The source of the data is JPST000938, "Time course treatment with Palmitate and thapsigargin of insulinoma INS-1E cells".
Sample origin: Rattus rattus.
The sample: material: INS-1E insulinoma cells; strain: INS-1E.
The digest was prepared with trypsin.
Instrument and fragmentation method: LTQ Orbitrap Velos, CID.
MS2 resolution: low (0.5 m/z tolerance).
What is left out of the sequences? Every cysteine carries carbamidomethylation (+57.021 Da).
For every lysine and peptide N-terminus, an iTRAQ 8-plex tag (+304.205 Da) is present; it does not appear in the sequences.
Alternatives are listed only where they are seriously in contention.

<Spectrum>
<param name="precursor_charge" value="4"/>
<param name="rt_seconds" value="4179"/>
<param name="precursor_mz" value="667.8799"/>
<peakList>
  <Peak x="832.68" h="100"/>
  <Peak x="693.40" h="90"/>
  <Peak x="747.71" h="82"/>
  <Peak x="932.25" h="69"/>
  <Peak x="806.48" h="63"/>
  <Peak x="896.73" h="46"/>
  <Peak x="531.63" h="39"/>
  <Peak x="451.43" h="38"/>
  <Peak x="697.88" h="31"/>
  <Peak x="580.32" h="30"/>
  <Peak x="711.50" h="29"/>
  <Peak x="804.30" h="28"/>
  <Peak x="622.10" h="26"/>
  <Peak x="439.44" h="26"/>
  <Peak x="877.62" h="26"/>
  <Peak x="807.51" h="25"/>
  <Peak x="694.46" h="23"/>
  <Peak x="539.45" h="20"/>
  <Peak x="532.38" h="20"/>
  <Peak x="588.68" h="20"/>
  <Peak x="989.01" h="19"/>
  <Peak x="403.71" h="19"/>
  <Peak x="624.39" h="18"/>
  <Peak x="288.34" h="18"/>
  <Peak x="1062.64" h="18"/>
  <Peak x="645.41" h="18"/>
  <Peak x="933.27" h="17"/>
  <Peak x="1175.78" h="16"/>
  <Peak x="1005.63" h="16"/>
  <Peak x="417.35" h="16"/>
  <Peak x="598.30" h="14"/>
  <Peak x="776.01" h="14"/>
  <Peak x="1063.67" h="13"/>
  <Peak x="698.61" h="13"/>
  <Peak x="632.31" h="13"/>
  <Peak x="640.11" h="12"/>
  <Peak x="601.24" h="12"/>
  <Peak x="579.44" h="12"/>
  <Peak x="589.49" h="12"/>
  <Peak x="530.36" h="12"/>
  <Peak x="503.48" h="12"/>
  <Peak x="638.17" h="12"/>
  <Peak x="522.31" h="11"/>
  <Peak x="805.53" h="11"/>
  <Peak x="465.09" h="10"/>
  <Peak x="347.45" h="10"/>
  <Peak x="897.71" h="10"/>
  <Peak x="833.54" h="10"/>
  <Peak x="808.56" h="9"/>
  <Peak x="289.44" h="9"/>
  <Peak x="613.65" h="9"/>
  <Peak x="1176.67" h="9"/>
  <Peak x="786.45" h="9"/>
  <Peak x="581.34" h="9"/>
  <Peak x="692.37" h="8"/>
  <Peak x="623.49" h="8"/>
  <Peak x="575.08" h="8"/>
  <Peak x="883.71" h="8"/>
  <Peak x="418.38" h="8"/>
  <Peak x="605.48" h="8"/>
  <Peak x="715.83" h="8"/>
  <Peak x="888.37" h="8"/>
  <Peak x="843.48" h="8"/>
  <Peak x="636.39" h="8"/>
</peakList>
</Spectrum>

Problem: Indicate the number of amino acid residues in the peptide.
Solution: Residues: 18.

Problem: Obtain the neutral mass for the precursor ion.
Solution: Subtract 1.00728 from the m/z and multiply the result by 4: 2667.490 Da.

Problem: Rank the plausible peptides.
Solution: CDIIAQGIVM[Oxidation]AVKDLEIR (prob. 0.99)

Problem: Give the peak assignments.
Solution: y2 (288.34); y3 (417.35); y4 (530.36); y6^2 (539.45); b2 (580.32); b2 isotope (581.34); y14^3 (622.10); y8^2 (624.39); b9^2 (638.17); y5 (645.41); b3 (693.40); b3 isotope (694.46); y9^2 (697.88); b10^2 (711.50); y10^2 (747.71); y11^2 (804.30); b4 (806.48); b4 isotope (807.51); y12^2 (832.68); b5 (877.62); y13-17^2 (888.37); y13^2 (896.73); y14^2 (932.25); b6 (1005.63); b7 (1062.64); b7 isotope (1063.67); b8 (1175.78); b8 isotope (1176.67)

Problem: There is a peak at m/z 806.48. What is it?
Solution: At m/z 806.48: b4, corresponding to the first 4 residues (CDII), charge 1+.

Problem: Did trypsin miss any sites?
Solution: Missed cleavage count: 1; located after K13.